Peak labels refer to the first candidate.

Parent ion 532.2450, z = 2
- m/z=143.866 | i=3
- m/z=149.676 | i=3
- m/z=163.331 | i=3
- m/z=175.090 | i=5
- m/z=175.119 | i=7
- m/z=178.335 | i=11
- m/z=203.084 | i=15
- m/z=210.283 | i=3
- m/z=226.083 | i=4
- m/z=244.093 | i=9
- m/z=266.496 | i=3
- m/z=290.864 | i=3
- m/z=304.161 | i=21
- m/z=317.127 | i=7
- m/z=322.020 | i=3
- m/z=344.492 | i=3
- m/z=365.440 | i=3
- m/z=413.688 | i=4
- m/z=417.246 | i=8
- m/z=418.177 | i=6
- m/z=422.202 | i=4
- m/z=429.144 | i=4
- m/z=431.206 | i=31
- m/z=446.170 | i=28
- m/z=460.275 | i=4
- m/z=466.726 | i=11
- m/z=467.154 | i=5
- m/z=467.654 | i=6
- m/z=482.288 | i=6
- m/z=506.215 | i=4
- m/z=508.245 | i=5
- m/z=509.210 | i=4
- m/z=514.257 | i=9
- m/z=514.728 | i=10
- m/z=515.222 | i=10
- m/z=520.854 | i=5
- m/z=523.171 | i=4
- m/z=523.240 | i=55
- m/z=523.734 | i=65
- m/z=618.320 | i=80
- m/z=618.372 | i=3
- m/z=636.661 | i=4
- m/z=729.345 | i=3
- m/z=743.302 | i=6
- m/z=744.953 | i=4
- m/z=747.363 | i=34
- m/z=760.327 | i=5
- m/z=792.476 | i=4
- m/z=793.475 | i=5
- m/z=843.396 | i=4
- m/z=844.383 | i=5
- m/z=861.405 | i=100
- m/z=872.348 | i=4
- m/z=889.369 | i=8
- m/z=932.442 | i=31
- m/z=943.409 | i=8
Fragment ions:
861.405 y(7)
618.320 y(5)
523.734 precursor-NH3^2
523.240 precursor-H2O^2
747.363 y(6)
932.442 y(8)
431.206 y(7)^2
446.170 b(4)
304.161 y(2)
203.084 b(2)
466.726 y(8)^2
244.093 NE internal
514.257 y(4)-NH3
889.369 b(8)
417.246 y(3)
175.119 y(1)
317.127 b(3)
418.177 a(4)
743.302 b(7)-NH3
175.090 a(2)
760.327 b(7)
844.383 y(7)-NH3
429.144 b(4)-NH3
872.348 b(8)-NH3
422.202 y(7)-H2O^2
226.083 NE-H2O internal
843.396 y(7)-H2O
729.345 y(6)-H2O
Leading candidate: MANESNIER
Match confidence: very high
Modifications: none | Molecular formula: C41H70N14O17S | Theoretical neutral mass: 1062.4764 Da | Share of listed intensity explained: 81% | Backbone bonds with an ion: 7 of 8 | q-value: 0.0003 | Source protein: Large ribosomal subunit protein uL13 (rplM, Q99S51) | Position in protein: 6-14 | Taxon: Staphylococcus aureus | Neutral mass: 1062.475 Da | Specificity: one end was not made by the enzyme | Residues whose order the peaks leave open: S5-N6

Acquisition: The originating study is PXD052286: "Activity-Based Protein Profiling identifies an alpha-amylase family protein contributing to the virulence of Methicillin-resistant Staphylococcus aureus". In terms of species, the sample is from Staphylococcus aureus. Sample conditions: strain: USA300 JE2; material: cells; medium: tryptic soy agar with 100 mM MgCl2; time: 24 h growth; extract: streptavidin enrichment of probe-labelled proteins. The proteins were cleaved with trypsin. Instrument = LTQ Orbitrap; fragmentation = CID.